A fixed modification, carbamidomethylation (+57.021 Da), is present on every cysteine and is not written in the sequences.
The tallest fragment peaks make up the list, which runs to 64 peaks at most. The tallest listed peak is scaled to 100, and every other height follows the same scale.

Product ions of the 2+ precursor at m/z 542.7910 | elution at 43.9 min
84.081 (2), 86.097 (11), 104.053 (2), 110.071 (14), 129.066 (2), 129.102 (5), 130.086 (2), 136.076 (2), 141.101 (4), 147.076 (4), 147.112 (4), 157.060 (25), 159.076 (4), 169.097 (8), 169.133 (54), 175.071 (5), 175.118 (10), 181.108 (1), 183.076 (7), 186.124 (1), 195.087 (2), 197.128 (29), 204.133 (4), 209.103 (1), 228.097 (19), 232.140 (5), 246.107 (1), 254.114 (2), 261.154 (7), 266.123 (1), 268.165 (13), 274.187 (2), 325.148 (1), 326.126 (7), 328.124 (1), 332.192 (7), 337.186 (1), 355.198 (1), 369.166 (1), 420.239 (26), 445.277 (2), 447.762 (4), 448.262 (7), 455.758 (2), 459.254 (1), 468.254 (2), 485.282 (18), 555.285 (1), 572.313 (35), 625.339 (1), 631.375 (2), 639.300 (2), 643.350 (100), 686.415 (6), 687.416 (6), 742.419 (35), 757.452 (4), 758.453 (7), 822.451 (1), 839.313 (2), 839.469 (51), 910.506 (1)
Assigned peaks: y1 +R = 175.118 | y2 +V = 274.187 | y4 +PN = 485.282 | y5 +S = 572.313 | y6 +A = 643.350 | y7 +V = 742.419 | y8 +P = 839.469 | y8 2+ = 420.239 | y9 +A = 910.506 | y9 2+ = 455.758 | b2 +SS = 175.071 | b3 +A = 246.107 | y4-NH3 = 468.254 | y5-NH3 = 555.285 | y6-H2O = 625.339 | y8-NH3 = 822.451 | b2-H2O = 157.060 | b3-H2O = 228.097 | b4-H2O = 325.148 | a2 = 147.076 | int(AP-CO) = 141.101 | int(SA) = 159.076 | int(AP) = 169.097 | int(PV-CO) = 169.133 | int(PV) = 197.128 | int(APV) = 268.165 | int(SAPV) = 355.198
Candidate sequences:
1) SSAPVASPNVR, near certain
Mods: none
Error: +0.2 ppm
Cleavages seen: 8 of 10
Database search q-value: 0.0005
Termini: one end was not made by the enzyme
Residues the ladder does not order: P8-N9

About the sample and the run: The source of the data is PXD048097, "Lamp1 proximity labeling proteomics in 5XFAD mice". Sample source (organism): Mus musculus. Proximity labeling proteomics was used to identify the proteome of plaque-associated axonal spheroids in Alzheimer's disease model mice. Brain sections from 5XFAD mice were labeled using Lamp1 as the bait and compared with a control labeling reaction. The peptides come from proteins digested with trypsin. Measured on Q Exactive (HCD).